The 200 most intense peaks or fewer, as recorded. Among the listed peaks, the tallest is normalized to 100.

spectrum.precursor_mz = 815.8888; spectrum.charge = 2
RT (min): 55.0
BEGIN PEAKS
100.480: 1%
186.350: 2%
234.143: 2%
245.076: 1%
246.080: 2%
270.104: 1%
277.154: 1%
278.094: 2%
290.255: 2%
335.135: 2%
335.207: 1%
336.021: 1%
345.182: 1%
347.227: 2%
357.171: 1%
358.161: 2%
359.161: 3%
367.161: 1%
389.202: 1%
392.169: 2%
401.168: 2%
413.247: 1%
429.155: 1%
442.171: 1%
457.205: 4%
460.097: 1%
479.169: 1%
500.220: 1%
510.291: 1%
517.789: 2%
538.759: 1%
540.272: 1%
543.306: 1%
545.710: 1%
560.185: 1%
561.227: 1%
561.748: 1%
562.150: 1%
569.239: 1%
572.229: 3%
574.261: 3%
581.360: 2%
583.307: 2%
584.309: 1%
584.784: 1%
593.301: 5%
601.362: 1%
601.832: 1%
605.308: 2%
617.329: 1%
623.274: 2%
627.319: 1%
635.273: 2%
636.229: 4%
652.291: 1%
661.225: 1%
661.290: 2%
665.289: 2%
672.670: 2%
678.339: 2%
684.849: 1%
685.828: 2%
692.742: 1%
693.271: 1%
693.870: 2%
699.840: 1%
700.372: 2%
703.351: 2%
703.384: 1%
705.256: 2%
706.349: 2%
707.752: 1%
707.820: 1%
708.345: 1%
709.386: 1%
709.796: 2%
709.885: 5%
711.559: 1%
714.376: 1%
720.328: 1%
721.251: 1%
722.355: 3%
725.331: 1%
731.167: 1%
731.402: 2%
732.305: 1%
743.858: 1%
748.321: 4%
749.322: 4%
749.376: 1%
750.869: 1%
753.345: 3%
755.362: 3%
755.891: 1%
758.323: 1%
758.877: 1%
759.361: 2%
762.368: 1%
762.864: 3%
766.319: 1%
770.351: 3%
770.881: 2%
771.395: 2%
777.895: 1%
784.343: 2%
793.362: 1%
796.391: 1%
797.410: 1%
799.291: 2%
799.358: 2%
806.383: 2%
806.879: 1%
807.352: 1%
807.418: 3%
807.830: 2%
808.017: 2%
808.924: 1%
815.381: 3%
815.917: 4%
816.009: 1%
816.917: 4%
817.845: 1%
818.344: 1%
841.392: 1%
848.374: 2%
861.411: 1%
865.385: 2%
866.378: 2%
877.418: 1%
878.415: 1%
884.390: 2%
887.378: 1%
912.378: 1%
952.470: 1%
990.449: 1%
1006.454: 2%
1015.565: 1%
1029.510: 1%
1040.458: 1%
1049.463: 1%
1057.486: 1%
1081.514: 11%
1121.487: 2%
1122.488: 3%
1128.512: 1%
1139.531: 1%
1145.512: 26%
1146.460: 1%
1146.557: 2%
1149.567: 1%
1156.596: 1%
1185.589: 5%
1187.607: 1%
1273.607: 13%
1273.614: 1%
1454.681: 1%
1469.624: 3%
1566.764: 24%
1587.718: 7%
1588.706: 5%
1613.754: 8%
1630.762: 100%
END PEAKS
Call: DELKPFM(ox)EDYLSK (prob. 90%)
Modifications: oxidation on M7 | Calculated mass: 1629.7596 Da | Error: +2.1 ppm | Share of listed intensity explained: 38% | Bonds covered: 9 of 12 | From protein: Apolipoprotein A-I-2-like (LOC113058252, A0A6P6LEJ7)
Annotated peaks: y2 234.143 | y3 347.227 | y4 510.291 | y9 1145.512 | y10 1273.607 | b2 245.076 | b3 358.161 | b5 583.307 | b7 877.418 | b8 1006.454 | b9 1121.487 | y9-CH4SO 1081.514 | y11-H2O++ 684.849 | y12-H2O++ 749.376 | b9-CH4SO 1057.486 | p 1630.762 | b5 isotope 584.309 | b7 isotope 878.415

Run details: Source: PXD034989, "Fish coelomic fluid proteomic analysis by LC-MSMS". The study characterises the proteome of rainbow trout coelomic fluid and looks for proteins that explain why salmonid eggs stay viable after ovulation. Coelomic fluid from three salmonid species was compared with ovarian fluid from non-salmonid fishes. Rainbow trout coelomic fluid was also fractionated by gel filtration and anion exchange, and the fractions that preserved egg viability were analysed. The proteins underwent trypsin digestion. These spectra were measured on timsTOF Pro.